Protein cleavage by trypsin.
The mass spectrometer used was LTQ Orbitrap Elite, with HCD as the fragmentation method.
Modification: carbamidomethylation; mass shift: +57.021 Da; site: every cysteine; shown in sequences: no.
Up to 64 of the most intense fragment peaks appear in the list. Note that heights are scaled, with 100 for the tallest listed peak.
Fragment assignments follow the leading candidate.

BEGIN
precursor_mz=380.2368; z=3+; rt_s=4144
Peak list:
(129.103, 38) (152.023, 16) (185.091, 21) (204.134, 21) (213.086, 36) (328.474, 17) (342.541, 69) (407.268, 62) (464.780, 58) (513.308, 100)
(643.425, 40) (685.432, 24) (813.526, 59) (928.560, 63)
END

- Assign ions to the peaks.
  129.103	y1-18
185.091	int. PD-28
204.134	y2
213.086	int. PD
342.541	y10^3
407.268	y8^2
464.780	y9^2
513.308	y10^2
643.425	y6
813.526	y8
928.560	y9

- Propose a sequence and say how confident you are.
  LPDGLLRGLGK
Match confidence: firm